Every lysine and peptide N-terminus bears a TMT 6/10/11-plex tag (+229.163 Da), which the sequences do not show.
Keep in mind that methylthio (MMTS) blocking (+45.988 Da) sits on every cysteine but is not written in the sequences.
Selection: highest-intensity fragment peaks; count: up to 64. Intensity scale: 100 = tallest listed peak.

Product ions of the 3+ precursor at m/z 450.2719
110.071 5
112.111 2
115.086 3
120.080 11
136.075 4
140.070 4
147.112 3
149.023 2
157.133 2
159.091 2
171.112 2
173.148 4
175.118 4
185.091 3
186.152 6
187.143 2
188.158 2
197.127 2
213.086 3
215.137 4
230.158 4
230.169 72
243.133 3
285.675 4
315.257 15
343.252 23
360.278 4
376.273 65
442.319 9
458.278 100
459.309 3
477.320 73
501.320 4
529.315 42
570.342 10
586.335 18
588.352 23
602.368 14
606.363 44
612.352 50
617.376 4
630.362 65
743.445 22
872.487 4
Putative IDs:
1) EVTAIETK [0.95]
Modifications: only the fixed ones
Formula: C54[13C]8H107N11[15N]2O19
Intensity explained: 73%
Bond coverage: 5 of 7
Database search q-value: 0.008
Measured neutral mass: 1347.794 Da
Order not shown by the fragments: E1-V2, T3-A4
Interpreted peaks:
110.071 5 none
112.111 2 none
115.086 3 none
120.080 11 none
136.075 4 none
140.070 4 none
147.112 3 none
149.023 2 none
157.133 2 none
159.091 2 none
171.112 2 none
173.148 4 none
175.118 4 none
185.091 3 none
186.152 6 none
187.143 2 none
188.158 2 none
197.127 2 none
213.086 3 none
215.137 4 int(IE-CO)
230.158 4 y2-H2O++
230.169 72 intact tag
243.133 3 int(IE)
285.675 4 none
315.257 15 none
343.252 23 none
360.278 4 none
376.273 65 y1
442.319 9 none
458.278 100 b2
459.309 3 y2-H2O
477.320 73 y2
501.320 4 none
529.315 42 none
570.342 10 none
586.335 18 none
588.352 23 y3-H2O
602.368 14 a4
606.363 44 y3
612.352 50 b4-H2O
617.376 4 none
630.362 65 b4
743.445 22 b5
872.487 4 b6

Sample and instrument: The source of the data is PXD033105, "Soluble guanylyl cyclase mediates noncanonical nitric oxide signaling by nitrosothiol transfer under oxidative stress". Species listed for the study: Mus musculus and Rattus norvegicus. The enzyme used for digestion was trypsin. Mass spectrometer used: Q Exactive HF.